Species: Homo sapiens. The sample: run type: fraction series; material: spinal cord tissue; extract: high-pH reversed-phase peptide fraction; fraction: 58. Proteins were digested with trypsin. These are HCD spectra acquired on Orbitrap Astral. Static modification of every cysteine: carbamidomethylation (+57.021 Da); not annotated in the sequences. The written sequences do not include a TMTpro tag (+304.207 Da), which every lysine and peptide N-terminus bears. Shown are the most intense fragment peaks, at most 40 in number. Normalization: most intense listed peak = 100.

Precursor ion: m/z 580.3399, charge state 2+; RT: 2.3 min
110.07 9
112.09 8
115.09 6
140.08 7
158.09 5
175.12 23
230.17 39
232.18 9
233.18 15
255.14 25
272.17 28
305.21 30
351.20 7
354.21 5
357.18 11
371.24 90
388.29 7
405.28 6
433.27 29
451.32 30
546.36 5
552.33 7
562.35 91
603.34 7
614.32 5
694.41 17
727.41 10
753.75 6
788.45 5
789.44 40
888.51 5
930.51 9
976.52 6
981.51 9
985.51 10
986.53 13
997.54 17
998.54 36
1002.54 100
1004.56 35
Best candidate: QLQDVPR
Reliability: 0.98
Molecular formula: C44[13C]7H87N13[15N]2O15; Theoretical neutral mass: 1158.6682 Da; Error: -2.5 ppm; Bond coverage: 5 of 6; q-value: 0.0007; Neutral mass: 1158.665 Da; Residues the ladder does not order: Q3-D4
Marked peaks: 112.09: imm. R-NH3, 158.09: y1-NH3, 175.12: y1, 255.14: y2-NH3, 272.17: y2, 305.21: whole tag, 354.21: y3-NH3, 357.18: internal LQD, 371.24: y3, 405.28: a1, 433.27: b1, 546.36: b2, 614.32: y5, 727.41: y6, 789.44: b4, 888.51: b5